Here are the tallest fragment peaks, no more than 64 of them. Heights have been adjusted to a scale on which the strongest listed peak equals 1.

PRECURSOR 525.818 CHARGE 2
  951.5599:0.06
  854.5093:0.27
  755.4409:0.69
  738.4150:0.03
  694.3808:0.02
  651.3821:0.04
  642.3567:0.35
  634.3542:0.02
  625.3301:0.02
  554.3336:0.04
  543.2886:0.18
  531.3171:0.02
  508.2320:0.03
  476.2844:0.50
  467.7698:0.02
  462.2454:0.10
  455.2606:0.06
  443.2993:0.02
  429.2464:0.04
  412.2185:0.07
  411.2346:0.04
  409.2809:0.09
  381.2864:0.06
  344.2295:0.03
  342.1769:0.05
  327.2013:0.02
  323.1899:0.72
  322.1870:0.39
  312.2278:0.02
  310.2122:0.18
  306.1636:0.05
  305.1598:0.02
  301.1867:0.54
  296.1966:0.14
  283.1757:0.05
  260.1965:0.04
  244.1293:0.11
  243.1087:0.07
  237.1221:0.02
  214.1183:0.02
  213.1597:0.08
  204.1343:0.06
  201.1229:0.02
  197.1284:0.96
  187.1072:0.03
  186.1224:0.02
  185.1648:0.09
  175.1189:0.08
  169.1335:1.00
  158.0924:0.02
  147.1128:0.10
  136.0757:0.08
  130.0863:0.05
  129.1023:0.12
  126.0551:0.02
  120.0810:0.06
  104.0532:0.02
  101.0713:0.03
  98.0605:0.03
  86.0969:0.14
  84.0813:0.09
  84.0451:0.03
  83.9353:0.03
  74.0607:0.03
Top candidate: VPVIVNQPGK
Est. probability: 99%
Matched intensity: 76%
Bond coverage: 9 of 9
Source protein: Arylsulfatase A (ASA) (Cerebroside-sulfatase) (PBR_2530, D8DYN5)
Position in protein: 332-341
Taxon: Segatella baroniae
Ions assigned: 169.1335: a2 | 197.1284: b2 | 755.4409: y7 | 301.1867: y3 | 476.2844: y9++ | 642.3567: y6 | 854.5093: y8 | 543.2886: y5 | 310.2122: int(PVI) | 86.0969: L/I immonium | 296.1966: b3 | 129.1023: y1-H2O | 147.1128: y1 | 409.2809: b4 | 185.1648: int(VI-CO) | 84.0813: K-NH3 immonium | 213.1597: int(VI) | 412.2185: y4-NH3 | 243.1087: int(NQ) | 204.1343: y2 | 951.5599: y9 | 455.2606: int(IVNQ) | 381.2864: a4 | 342.1769: int(VNQ) | 130.0863: y1-NH3 | 283.1757: y3-H2O | 651.3821: int(PVIVNQ) | 411.2346: y4-H2O | 429.2464: y4 | 101.0713: Q immonium | 84.0451: Q-NH3 immonium | 738.4150: y7-NH3 | 187.1072: y2-NH3 | 625.3301: y6-NH3 | 327.2013: int(IVN) | 467.7698: y9-NH3++ | 186.1224: y2-H2O | 312.2278: int(VIV) | 214.1183: int(VN)

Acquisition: Taxon: Segatella baroniae B14. Recorded for this sample: strain: B14; material: cells; medium: M2-B. Proteolysis was carried out with trypsin. Measured on Q Exactive HF (HCD).